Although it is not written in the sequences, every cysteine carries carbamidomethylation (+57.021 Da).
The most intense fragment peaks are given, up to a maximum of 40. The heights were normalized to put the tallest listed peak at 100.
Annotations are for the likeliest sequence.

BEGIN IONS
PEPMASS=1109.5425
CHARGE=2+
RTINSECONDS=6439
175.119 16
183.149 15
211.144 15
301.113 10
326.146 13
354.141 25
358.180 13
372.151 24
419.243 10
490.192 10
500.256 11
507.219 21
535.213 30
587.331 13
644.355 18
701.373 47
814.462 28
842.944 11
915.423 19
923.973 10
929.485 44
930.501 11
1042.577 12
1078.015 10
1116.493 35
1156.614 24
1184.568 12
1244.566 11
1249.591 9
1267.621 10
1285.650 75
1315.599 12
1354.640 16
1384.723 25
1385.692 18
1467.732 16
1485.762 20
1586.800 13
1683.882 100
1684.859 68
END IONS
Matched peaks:
- 175.119: y1
- 301.113: internal-AGGD
- 354.141: b5-H2O
- 372.151: b5
- 419.243: y3
- 507.219: a6
- 535.213: b6
- 587.331: y5
- 644.355: y6
- 701.373: y7
- 814.462: y8
- 915.423: b10-H2O
- 923.973: y17(2+)
- 929.485: y9
- 1042.577: y10
- 1156.614: y11
- 1285.650: y12
- 1384.723: y13
- 1485.762: y14
- 1586.800: y15
- 1683.882: y16
ID: AAGGDYPTTVENIDIGGPAMIR
Confidence: 99%
Next best: none close
Formula: C95H152N26O33S

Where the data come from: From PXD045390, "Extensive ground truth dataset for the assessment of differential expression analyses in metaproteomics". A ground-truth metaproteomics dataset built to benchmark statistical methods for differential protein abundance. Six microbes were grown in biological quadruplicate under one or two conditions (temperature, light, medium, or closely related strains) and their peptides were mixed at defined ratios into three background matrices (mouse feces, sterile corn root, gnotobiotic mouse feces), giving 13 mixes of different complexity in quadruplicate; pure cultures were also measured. The enzyme used for digestion was trypsin. Data were collected with HCD fragmentation on Orbitrap Exploris 480.